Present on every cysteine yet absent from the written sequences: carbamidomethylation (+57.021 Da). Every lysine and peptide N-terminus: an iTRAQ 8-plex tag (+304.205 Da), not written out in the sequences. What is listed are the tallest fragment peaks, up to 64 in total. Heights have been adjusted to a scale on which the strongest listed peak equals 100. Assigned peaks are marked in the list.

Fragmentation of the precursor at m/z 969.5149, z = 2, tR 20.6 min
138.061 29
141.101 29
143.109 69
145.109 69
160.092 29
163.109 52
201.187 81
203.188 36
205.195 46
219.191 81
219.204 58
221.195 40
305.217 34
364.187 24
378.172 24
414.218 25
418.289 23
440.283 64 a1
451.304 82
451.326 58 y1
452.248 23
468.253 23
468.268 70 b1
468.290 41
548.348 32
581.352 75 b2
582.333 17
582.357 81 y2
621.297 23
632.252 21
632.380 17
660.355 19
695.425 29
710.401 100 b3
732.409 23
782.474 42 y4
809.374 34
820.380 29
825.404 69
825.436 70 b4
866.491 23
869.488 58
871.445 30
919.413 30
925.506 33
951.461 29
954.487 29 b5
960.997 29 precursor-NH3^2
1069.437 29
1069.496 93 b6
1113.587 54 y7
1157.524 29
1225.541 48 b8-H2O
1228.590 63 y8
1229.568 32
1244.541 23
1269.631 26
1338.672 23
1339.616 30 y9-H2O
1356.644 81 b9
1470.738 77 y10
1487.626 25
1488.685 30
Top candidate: YLEDEDSSLMK, probability 0.99
Matched intensity: 39%; Backbone bonds with an ion: 9 of 10; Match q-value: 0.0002; Protein: Uncharacterized protein (Ahy_A06g026658, A0A444YHD0); Position in protein: 10-20; Protein's organism: Arachis hypogaea; Measured neutral mass: 1937.015 Da; Residues whose order the peaks leave open: S8-L9

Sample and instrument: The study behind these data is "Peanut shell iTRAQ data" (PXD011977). Species sampled: Arachis hypogaea. Conditions of this sample: run type: fraction series; material: shell; extract: high-pH reversed-phase peptide fraction; itraq channels: mixed treatment conditions. Proteins were digested with trypsin. Instrument of acquisition: TripleTOF 5600.